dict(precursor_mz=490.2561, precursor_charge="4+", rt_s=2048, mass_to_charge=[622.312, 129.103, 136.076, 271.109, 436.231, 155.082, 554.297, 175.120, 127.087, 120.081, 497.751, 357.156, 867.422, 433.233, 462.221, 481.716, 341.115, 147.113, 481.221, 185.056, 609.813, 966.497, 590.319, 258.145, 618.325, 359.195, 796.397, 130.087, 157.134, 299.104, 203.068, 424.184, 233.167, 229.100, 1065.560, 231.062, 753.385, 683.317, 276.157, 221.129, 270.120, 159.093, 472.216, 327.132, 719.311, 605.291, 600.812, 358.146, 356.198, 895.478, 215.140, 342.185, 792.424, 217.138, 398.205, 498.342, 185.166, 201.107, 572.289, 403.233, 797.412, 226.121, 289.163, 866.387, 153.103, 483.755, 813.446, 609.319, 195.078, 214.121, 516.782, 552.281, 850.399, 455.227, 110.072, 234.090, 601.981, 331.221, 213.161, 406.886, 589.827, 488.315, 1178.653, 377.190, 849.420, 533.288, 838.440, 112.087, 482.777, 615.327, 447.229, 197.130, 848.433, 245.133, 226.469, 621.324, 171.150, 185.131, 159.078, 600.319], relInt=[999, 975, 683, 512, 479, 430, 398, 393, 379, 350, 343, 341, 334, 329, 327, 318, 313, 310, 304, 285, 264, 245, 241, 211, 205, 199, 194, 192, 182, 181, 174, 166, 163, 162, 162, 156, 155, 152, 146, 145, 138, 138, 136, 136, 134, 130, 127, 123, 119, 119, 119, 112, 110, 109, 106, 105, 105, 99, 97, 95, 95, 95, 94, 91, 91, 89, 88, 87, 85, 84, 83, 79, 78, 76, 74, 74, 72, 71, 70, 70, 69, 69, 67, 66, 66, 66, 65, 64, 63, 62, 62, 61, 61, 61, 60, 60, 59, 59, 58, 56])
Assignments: 147.11 -> y1, 276.16 -> y2, 462.22 -> y4, 590.32 -> y5, 753.39 -> y6, 377.19 -> y6++, 867.42 -> y7, 966.50 -> y8, 483.76 -> y8++, 1065.56 -> y9, 533.29 -> y9++, 1178.65 -> y10, 589.83 -> y10++, 601.98 -> y16+++, 155.08 -> b2, 424.18 -> b5, 552.28 -> b6, 447.23 -> b9++, 129.10 -> y1-H2O, 130.09 -> y1-NH3, 258.15 -> y2-H2O, 849.42 -> y7-H2O, 850.40 -> y7-NH3, 127.09 -> a2, 327.13 -> internal GPGD, 342.19 -> internal PMI, 398.21 -> internal PGDK, 136.08 -> imm. Y
Best match: PGPGDKPMIVVNYKGEEK (prob. 0.99)
Modifications: none | Monoisotopic mass: 1956.9979 Da | Cleavages seen: 12 of 17 | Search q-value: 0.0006 | Measured neutral mass: 1956.995 Da | Peptide ends: one end was not made by the enzyme | Order not shown by the fragments: P1-G2, P3-D5, P7-M8, G15-E16

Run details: The protease used was trypsin. Acquired with HCD fragmentation.